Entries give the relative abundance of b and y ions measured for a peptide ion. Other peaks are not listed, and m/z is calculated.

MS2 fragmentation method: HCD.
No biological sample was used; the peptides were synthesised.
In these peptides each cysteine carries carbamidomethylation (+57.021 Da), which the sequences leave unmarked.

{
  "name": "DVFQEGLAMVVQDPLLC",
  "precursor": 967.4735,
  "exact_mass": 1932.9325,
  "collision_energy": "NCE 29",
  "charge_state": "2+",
  "peaks": [[179.048, 0.83, "y_1"], [215.103, 0.11, "b_2"], [292.133, 0.78, "y_2"], [362.171, 0.09, "b_3"], [490.230, 0.10, "b_4"], [502.269, 1.00, "y_4"], [617.296, 0.27, "y_5"], [619.272, 0.17, "b_5"], [676.294, 0.15, "b_6"], [745.355, 0.17, "y_6"], [789.378, 0.30, "b_7"], [844.423, 0.29, "y_7"], [860.415, 0.55, "b_8"], [943.492, 0.16, "y_8"], [991.455, 0.37, "b_9"], [1090.524, 0.29, "b_10"], [1189.592, 0.10, "b_11"], [1432.678, 0.05, "b_13"]]
}

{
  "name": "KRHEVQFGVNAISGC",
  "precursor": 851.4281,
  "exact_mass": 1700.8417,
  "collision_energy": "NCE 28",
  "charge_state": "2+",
  "peaks": [[179.048, 0.33, "y_1"], [236.070, 0.19, "y_2"], [285.203, 0.07, "b_2"], [323.102, 0.33, "y_3"], [422.262, 0.03, "b_3"], [436.186, 0.10, "y_4"], [491.764, 0.03, "b_8^2+"], [507.223, 0.03, "y_5"], [541.299, 0.07, "b_9^2+"], [551.305, 0.09, "b_4"], [598.320, 0.24, "b_10^2+"], [621.266, 0.07, "y_6"], [633.839, 1.00, "b_11^2+"], [650.373, 0.14, "b_5"], [690.381, 0.60, "b_12^2+"], [733.897, 0.28, "b_13^2+"], [762.408, 0.12, "b_14^2+"], [777.356, 0.02, "y_8"], [778.432, 0.16, "b_6"], [787.381, 0.02, "y_14^2+"], [924.424, 0.03, "y_9"], [925.500, 0.12, "b_7"], [982.522, 0.05, "b_8"], [1052.483, 0.02, "y_10"], [1081.590, 0.14, "b_9"], [1195.633, 0.09, "b_10"], [1266.670, 0.10, "b_11"], [1379.754, 0.12, "b_12"], [1417.653, 0.02, "y_13"], [1523.808, 0.03, "b_14"]]
}

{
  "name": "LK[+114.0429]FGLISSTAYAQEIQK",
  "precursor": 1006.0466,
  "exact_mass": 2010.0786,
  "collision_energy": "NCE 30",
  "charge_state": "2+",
  "peaks": [[147.113, 0.08, "y_1"], [275.171, 0.14, "y_2"], [356.229, 0.41, "b_2"], [388.255, 0.13, "y_3"], [503.298, 0.42, "b_3"], [517.298, 0.13, "y_4"], [560.319, 0.26, "b_4"], [645.357, 0.20, "y_5"], [673.403, 0.44, "b_5"], [716.394, 0.37, "y_6"], [786.487, 0.37, "b_6"], [873.519, 0.09, "b_7"], [879.457, 0.31, "y_7"], [932.994, 0.04, "b_16^2+"], [949.505, 0.12, "y_16^2+"], [950.494, 0.25, "y_8"], [1051.542, 0.21, "y_9"], [1132.636, 0.06, "b_10"], [1138.574, 0.34, "y_10"], [1225.606, 1.00, "y_11"], [1338.690, 0.49, "y_12"], [1366.737, 0.04, "b_12"], [1451.774, 0.10, "y_13"], [1508.796, 0.41, "y_14"], [1655.864, 0.57, "y_15"]]
}

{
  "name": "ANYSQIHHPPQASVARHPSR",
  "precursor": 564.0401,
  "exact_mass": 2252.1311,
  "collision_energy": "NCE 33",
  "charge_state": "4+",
  "peaks": [[175.119, 0.06, "y_1"], [186.087, 0.18, "b_2"], [349.151, 0.03, "b_3"], [359.204, 0.03, "y_3"], [402.555, 0.05, "y_11^3+"], [434.906, 0.18, "y_12^3+"], [480.592, 0.08, "y_13^3+"], [496.263, 0.02, "y_4"], [526.278, 0.10, "y_14^3+"], [554.802, 0.03, "y_10^2+"], [563.973, 0.05, "y_15^3+"], [603.329, 0.20, "y_11^2+"], [606.659, 0.05, "y_16^3+"], [635.670, 0.31, "y_17^3+"], [651.855, 1.00, "y_12^2+"], [652.364, 0.75, "y_5"], [690.024, 0.24, "y_18^3+"], [693.680, 0.04, "b_19^3+"], [720.384, 0.31, "y_13^2+"], [728.039, 0.06, "y_19^3+"], [788.914, 0.13, "y_14^2+"], [845.456, 0.02, "y_15^2+"]]
}

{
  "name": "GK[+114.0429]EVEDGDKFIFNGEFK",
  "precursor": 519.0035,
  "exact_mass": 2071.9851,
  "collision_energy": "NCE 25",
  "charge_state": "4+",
  "peaks": [[147.113, 0.14, "y_1"], [264.642, 0.05, "b_4^2+"], [294.181, 0.20, "y_2"], [297.648, 0.05, "y_5^2+"], [300.167, 0.17, "b_2"], [329.164, 0.05, "b_5^2+"], [371.182, 0.08, "y_6^2+"], [429.209, 0.58, "b_3"], [480.245, 0.39, "y_4"], [501.258, 0.04, "y_8^2+"], [528.278, 0.35, "b_4"], [565.306, 0.12, "y_9^2+"], [594.288, 0.71, "y_5"], [610.283, 0.35, "b_10^2+"], [622.819, 0.06, "y_10^2+"], [651.330, 0.59, "y_11^2+"], [657.320, 0.16, "b_5"], [666.825, 0.45, "b_11^2+"], [708.843, 1.00, "y_12^2+"], [740.359, 0.16, "b_12^2+"], [741.357, 0.36, "y_6"], [773.365, 0.91, "y_13^2+"], [854.441, 0.08, "y_7"], [1001.509, 0.09, "y_8"]]
}

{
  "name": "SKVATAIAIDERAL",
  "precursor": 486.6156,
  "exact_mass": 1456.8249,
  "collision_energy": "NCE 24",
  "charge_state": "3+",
  "peaks": [[132.102, 0.04, "y_1"], [216.134, 0.04, "b_2"], [279.666, 0.02, "b_6^2+"], [302.158, 0.03, "y_5^2+"], [315.203, 0.01, "b_3"], [336.208, 0.08, "b_7^2+"], [358.701, 0.21, "y_6^2+"], [359.240, 0.03, "y_3"], [371.727, 0.11, "b_8^2+"], [386.240, 0.04, "b_4"], [394.219, 0.05, "y_7^2+"], [450.761, 0.02, "y_8^2+"], [488.283, 0.33, "y_4"], [558.325, 0.49, "b_6"], [603.310, 1.00, "y_5"], [663.872, 0.02, "b_13^2+"], [671.409, 0.31, "b_7"], [716.394, 0.42, "y_6"], [742.446, 0.36, "b_8"], [787.431, 0.33, "y_7"]]
}

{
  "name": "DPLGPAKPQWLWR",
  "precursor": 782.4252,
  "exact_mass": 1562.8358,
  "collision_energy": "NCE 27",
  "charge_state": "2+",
  "peaks": [[175.119, 0.05, "y_1"], [213.087, 0.03, "b_2"], [326.171, 0.03, "b_3"], [383.193, 0.04, "b_4"], [551.282, 0.03, "b_6"], [591.333, 0.08, "y_9^2+"], [619.843, 0.20, "y_10^2+"], [676.385, 0.09, "y_11^2+"], [679.377, 0.03, "b_7"], [724.912, 1.00, "y_12^2+"], [885.473, 0.20, "y_6"], [1013.568, 0.03, "y_7"], [1181.658, 0.09, "y_9"], [1238.679, 0.07, "y_10"], [1351.763, 0.02, "y_11"]]
}

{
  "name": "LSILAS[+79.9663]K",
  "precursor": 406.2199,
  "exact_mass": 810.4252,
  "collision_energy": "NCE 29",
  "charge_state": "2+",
  "peaks": [[147.113, 0.44, "y_1"], [201.123, 1.00, "b_2"], [314.111, 0.13, "y_2"], [314.207, 0.20, "b_3"], [498.232, 0.31, "y_4"], [611.316, 0.32, "y_5"], [698.348, 0.51, "y_6"]]
}

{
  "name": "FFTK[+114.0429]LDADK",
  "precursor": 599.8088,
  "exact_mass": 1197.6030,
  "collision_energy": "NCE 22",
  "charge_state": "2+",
  "peaks": [[147.113, 0.11, "y_1"], [262.140, 0.06, "y_2"], [295.144, 0.31, "b_2"], [333.177, 0.17, "y_3"], [396.192, 0.08, "b_3"], [448.204, 0.18, "y_4"], [452.740, 0.38, "y_7^2+"], [526.275, 0.18, "y_8^2+"], [561.288, 0.25, "y_5"], [638.330, 0.11, "b_4"], [751.414, 0.08, "b_5"], [803.426, 0.24, "y_6"], [866.441, 0.13, "b_6"], [904.473, 1.00, "y_7"], [937.478, 0.11, "b_7"], [1051.542, 0.09, "y_8"], [1052.505, 0.13, "b_8"]]
}

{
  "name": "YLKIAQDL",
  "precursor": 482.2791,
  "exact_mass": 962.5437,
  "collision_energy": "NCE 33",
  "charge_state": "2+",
  "peaks": [[132.102, 0.71, "y_1"], [247.129, 0.56, "y_2"], [277.155, 0.22, "b_2"], [359.218, 0.02, "b_6^2+"], [375.187, 0.08, "y_3"], [405.250, 0.17, "b_3"], [416.732, 0.04, "b_7^2+"], [446.225, 0.11, "y_4"], [518.334, 0.39, "b_4"], [559.309, 0.06, "y_5"], [589.371, 0.25, "b_5"], [687.404, 1.00, "y_6"], [717.429, 0.11, "b_6"], [800.488, 0.27, "y_7"], [832.456, 0.24, "b_7"]]
}

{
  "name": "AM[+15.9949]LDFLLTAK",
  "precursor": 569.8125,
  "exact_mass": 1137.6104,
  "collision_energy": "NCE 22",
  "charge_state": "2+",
  "peaks": [[147.113, 0.03, "y_1"], [218.150, 0.06, "y_2"], [219.080, 0.67, "b_2"], [319.198, 0.14, "y_3"], [332.164, 0.16, "b_3"], [432.282, 0.10, "y_4"], [447.191, 0.08, "b_4"], [460.776, 0.01, "y_8^2+"], [534.294, 0.25, "y_9^2+"], [545.366, 0.08, "y_5"], [594.259, 0.03, "b_5"], [692.434, 0.14, "y_6"], [707.343, 0.05, "b_6"], [807.461, 0.39, "y_7"], [820.427, 0.05, "b_7"], [920.545, 1.00, "y_8"]]
}

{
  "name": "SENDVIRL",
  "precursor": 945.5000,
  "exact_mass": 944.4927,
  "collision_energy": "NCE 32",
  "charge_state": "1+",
  "peaks": [[217.082, 0.08, "b_2"], [288.203, 0.12, "y_2"], [401.287, 0.13, "y_3"], [446.152, 0.67, "b_4"], [500.355, 1.00, "y_4"], [545.220, 0.42, "b_5"], [615.382, 0.06, "y_5"], [658.304, 0.09, "b_6"], [729.425, 0.54, "y_6"], [814.405, 0.35, "b_7"]]
}

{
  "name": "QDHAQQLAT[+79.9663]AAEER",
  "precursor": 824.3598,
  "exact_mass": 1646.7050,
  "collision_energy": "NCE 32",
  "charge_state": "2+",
  "peaks": [[175.119, 0.55, "y_1"], [304.162, 0.98, "y_2"], [381.152, 0.82, "b_3"], [433.204, 0.35, "y_3"], [452.189, 0.63, "b_4"], [504.241, 0.52, "y_4"], [575.278, 1.00, "y_5"], [580.247, 0.59, "b_5"], [702.817, 0.53, "y_12^2+"], [708.306, 0.41, "b_6"], [760.331, 0.14, "y_13^2+"], [821.390, 0.31, "b_7"], [827.329, 0.20, "y_7"], [892.427, 0.17, "b_8"], [940.414, 0.36, "y_8"], [1267.568, 0.24, "y_11"]]
}